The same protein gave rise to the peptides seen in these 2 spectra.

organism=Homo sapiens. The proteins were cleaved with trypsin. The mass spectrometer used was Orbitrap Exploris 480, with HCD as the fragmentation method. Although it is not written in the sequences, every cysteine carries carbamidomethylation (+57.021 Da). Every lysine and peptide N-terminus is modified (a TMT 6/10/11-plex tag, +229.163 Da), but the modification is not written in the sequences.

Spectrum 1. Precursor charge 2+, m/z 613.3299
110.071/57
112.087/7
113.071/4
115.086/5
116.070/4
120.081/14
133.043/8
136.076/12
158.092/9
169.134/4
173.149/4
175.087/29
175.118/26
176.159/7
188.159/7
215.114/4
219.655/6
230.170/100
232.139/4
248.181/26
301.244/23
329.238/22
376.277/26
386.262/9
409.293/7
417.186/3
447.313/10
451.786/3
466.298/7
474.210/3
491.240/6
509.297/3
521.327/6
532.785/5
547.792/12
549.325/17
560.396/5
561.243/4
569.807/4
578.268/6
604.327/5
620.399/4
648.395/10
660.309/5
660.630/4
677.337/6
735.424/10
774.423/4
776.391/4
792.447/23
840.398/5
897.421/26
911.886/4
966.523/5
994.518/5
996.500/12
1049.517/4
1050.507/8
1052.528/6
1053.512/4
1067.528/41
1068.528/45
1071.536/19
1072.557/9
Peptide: VGYVSGW[Oxidation]GR - highly likely
Interpreted peaks: y1 +R (175.118), y2 +G (232.139), y4 +GW[Oxidation] (491.240), y5 +S (578.268), y6 +V (677.337), y7 +Y (840.398), y8 +G (897.421), b1 +V (329.238), b2 +G (386.262), b3 +Y (549.325), b4 +V (648.395), b5 +S (735.424), b6 +G (792.447), b7 +W[Oxidation] (994.518), y1-17 (158.092), y2-17 (215.114), y3-17 (417.186), y4-17 (474.210), y5-17 (561.243), y6-17 (660.309), a1 (301.244), a3 (521.327), a4 (620.399), a7 (966.523), parent-18^2 (604.327), imm. R-17 (112.087), imm. Y (136.076), tag ion (230.170)

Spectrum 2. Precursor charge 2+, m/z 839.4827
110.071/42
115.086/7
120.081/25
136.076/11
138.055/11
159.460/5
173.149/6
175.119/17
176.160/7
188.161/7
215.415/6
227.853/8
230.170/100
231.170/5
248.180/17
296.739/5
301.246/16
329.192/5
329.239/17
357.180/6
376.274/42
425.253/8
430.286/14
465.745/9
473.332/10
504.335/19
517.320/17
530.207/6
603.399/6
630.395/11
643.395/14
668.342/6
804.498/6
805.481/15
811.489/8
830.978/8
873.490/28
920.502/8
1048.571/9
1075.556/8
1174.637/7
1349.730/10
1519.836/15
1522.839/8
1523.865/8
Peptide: VTSIQDW[Oxidation]VQK - highly likely
Interpreted peaks: y1 +K (376.274), y2 +Q (504.335), y3 +V (603.399), y4 +W[Oxidation] (805.481), y5 +D (920.502), y6 +Q (1048.571), y9 +TSI (1349.730), b1 +V (329.239), b2 +T (430.286), b3 +S (517.320), b4 +I (630.395), b6 +QD (873.490), b7 +W[Oxidation] (1075.556), b8 +V (1174.637), a1 (301.246), parent-17^2 (830.978), internal IQD (357.180), tag ion (230.170)

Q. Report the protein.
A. Haptoglobin (HP, P00738).

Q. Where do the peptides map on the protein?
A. VGYVSGWGR (278-286), VTSIQDWVQK (392-401).

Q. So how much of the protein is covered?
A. The covered part amounts to 19 of 406 residues (5%).